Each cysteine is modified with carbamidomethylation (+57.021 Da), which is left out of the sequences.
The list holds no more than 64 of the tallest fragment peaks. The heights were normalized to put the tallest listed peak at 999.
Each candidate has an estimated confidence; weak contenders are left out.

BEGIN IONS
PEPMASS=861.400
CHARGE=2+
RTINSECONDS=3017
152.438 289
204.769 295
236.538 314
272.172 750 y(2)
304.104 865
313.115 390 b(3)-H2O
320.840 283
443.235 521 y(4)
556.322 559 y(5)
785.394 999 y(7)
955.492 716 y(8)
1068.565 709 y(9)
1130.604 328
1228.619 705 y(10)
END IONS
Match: ESNYCLK(+42.01)NDLGNPR
Match confidence: secure
Monoisotopic mass: 1720.7839 Da
Termini: one end was not made by the enzyme
Order not shown by the fragments: E1-Y4, N8-D9, G11-N12, P13-R14

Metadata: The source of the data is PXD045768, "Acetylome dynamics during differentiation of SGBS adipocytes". organism=Homo sapiens. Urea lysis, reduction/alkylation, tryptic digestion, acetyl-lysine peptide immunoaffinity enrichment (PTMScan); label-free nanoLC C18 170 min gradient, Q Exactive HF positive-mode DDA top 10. Recorded for this sample: strain: SGBS; material: differentiating adipocytes (cells); treatment: adipogenic differentiation; extract: acetyl-lysine immunoaffinity enriched peptides. Digested with trypsin. Data acquired on Q Exactive HF.